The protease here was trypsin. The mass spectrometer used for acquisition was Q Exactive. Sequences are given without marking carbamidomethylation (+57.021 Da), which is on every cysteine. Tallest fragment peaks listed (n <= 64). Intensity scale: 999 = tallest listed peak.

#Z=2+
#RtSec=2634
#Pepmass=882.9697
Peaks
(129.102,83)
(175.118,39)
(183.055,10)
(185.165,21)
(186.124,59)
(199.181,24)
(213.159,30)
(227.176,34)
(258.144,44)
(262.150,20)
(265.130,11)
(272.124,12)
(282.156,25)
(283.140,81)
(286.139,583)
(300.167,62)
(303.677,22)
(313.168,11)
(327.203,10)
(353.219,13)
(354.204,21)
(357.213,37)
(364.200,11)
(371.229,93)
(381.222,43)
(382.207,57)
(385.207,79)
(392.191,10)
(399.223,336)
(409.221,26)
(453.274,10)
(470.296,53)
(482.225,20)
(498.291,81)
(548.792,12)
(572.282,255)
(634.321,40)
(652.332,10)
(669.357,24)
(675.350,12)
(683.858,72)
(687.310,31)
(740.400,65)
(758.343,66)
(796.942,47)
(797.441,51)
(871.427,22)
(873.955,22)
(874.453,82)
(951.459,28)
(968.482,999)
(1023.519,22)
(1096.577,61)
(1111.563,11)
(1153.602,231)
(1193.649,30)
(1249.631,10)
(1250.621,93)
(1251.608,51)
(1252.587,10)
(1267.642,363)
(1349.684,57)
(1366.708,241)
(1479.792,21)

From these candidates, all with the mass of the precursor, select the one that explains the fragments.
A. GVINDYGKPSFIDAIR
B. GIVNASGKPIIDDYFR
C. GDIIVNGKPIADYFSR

C, GDIIVNGKPIADYFSR. The counts of b and y ions that match are 1 for A, 1 for B and 23 for C.

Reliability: 99%
Marked peaks: y1 (175.118) | y2 (262.150) | y3 (409.221) | y4 (572.282) | y5 (687.310) | y6 (758.343) | y7 (871.427) | y8 (968.482) | y9 (1096.577) | y9(2+) (548.792) | y10 (1153.602) | y11 (1267.642) | y11(2+) (634.321) | y12 (1366.708) | y12(2+) (683.858) | y13 (1479.792) | y13(2+) (740.400) | y14(2+) (796.942) | b3 (286.139) | b4 (399.223) | b5 (498.291) | b7 (669.357) | b12 (1193.649) | y3-NH3 (392.191) | y8-NH3 (951.459) | y11-H2O (1249.631) | y11-NH3 (1250.621) | y12-NH3 (1349.684) | y12-NH3(2+) (675.350) | b7-NH3 (652.332) | a3 (258.144) | a4 (371.229) | a5 (470.296) | parent-H2O(2+) (873.955) | parent-NH3(2+) (874.453) | int(IV-CO) (185.165) | int(GK) (186.124) | int(II-CO) (199.181) | int(IV) (213.159) | int(II) (227.176) | int(NGK) (300.167) | int(IVN) (327.203) | y14(2+) 13C (797.441)